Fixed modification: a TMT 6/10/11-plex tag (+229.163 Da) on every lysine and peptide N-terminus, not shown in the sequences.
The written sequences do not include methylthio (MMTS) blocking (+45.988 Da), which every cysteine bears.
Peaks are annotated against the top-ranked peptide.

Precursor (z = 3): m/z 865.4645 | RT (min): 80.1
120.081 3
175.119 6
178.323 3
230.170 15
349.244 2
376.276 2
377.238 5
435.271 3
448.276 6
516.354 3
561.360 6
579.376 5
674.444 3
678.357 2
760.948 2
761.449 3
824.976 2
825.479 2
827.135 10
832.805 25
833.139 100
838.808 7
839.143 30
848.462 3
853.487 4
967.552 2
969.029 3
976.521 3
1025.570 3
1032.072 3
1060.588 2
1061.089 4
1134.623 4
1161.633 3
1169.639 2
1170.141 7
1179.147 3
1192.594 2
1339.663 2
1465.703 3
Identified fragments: 175.119: y1, 435.271: y3, 678.357: y5, 848.462: y7, 976.521: y8, 1192.594: y10, 1339.663: y11, 377.238: b1, 448.276: b2, 561.360: b3, 674.444: b4, 516.354: b5^2+, 1465.703: y13-98, 1060.588: y17-98^2+, 579.376: b7-98^2+, 760.948: b10-98^2+, 824.976: b11-98^2+, 853.487: b12-98^2+, 349.244: a1, 832.805: precursor-98^3+, 120.081: imm F, 230.170: cleaved tag, 761.449: b10-98^2+ iso1, 825.479: b11-98^2+ iso1, 1061.089: y17-98^2+ iso1
Best hit: FALLKGS[Phospho]FSEQGINEFLR (99%)
Modified residues: phosphorylation on S7; Theoretical neutral mass: 2593.3711 Da; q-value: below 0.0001; Observed mass: 2593.372 Da; Order not shown by the fragments: G6-S7, S9-E10, G12-I13, N14-E15, F16-L17

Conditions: In terms of species, the sample is from Mus musculus. Recorded for this sample: strain: C57BL/6J; material: quadriceps muscle; extract: TiO2 phosphopeptide enrichment (acetyl-lysine flow-through); sex: male; mixed groups: young, aged, aged + Corylin, pooled reference. The proteins were cleaved with trypsin. MS used: Orbitrap Fusion Lumos.